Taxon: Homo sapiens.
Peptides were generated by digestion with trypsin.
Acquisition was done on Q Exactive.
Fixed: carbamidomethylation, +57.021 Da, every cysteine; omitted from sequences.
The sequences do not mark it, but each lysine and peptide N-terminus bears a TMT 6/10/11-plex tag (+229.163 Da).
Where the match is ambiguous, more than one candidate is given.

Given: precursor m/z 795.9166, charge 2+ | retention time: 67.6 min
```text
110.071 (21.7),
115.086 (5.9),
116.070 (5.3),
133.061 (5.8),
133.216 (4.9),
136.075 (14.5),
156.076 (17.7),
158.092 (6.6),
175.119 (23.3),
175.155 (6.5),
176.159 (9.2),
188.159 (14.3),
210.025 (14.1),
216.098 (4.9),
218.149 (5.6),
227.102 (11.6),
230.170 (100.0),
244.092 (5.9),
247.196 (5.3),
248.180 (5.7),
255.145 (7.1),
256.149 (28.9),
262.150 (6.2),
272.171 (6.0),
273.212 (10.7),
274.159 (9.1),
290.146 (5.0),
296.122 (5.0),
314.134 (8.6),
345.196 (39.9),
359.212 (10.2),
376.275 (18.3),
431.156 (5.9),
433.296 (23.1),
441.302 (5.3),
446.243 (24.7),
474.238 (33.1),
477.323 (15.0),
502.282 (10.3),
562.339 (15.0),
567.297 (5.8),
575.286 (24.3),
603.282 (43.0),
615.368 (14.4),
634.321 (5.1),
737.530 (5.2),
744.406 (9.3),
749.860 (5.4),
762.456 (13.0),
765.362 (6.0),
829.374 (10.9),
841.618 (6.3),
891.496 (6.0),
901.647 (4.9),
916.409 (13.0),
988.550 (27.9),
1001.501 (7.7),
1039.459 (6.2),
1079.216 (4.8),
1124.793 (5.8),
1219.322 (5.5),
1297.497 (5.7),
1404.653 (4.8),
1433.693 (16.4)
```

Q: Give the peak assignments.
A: cleaved tag = 230.170; internal PES-H2O = 296.122; internal PES = 314.134; b(1) = 345.196; y(1) = 376.275; y(2) = 433.296; a(2) = 446.243; b(2) = 474.238; y(3) = 562.339; a(3) = 575.286; b(3) = 603.282; y(5) = 762.456; b(5) = 829.374; y(6) = 891.496; b(6) = 916.409; y(7) = 988.550

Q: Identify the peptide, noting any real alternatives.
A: DEEPESIEGK - 99%

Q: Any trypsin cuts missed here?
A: Zero.